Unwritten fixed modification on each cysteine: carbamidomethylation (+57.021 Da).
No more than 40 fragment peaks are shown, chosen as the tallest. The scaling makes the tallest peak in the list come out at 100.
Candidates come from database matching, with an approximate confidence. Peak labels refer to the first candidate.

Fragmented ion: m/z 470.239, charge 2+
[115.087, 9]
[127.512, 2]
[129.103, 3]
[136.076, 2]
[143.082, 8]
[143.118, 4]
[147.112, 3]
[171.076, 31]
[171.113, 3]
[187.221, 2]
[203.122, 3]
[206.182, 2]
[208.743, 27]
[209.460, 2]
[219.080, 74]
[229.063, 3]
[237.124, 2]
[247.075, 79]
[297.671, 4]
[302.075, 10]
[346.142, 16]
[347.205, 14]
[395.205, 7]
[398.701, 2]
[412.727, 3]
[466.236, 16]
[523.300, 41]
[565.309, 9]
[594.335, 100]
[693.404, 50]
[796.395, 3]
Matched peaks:
mz,ion
594.335,y5
247.075,b2
219.080,a2
693.404,y6
523.300,y4
346.142,b3
347.205,y6^2+
143.118,int(VA-CO)
297.671,y5^2+
412.727,y7^2+
229.063,b2-H2O
129.103,y1-H2O
171.113,int(VA)
147.112,y1
136.076,immonium Y
ID: DMVAGYRK
Est. probability: 0.99
Monoisotopic mass: 938.4644 Da
Share of listed intensity explained: 75%
Backbone bonds with an ion: 5 of 7
Neutral mass: 938.463 Da

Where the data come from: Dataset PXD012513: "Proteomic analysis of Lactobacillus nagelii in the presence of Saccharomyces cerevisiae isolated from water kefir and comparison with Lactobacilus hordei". Digestion: trypsin. MS instrument: Q Exactive HF | fragmentation: HCD.